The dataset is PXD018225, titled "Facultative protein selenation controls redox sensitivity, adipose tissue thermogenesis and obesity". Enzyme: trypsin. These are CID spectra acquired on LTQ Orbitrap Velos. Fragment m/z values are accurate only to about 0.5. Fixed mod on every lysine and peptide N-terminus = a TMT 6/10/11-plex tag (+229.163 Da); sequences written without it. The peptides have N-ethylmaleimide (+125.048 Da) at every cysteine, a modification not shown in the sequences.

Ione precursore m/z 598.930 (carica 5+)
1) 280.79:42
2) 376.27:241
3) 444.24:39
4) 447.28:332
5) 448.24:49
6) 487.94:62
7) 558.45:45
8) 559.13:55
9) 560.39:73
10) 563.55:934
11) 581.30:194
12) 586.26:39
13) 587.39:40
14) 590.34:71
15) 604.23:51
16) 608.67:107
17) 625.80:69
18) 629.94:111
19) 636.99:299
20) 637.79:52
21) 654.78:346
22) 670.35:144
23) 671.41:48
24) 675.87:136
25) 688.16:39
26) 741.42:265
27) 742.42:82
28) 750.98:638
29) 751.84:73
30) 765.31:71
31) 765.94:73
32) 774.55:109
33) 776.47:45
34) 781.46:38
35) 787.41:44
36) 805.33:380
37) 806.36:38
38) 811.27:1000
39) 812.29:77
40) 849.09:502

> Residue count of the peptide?
The peptide is 23 residues long.

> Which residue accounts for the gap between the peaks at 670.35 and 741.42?
Observed 71.07, residue mass 71.04, matched to alanine (A).

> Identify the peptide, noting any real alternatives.
#1 VDPEAPQPTHIDVHIHQESALAK, 99%

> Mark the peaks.
376.27 is y1 +K | 447.28 is y2 +A | 560.39 is y3 +L | 280.79 is y3^2+ | 675.87 is y16^3+ | 750.98 is y18^3+ +PQ | 774.55 is y19^3+ +A | 444.24 is b2 +VD | 670.35 is b4 +PE | 741.42 is b5 +A | 765.31 is b12^2+ | 811.27 is b20^3+ | 849.09 is b21^3+ +L | 448.24 is y2 13C | 671.41 is b4 13C | 742.42 is b5 13C

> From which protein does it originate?
Transmembrane protein 176A (Tmem176a, Q9DCS1), residues 13 to 35.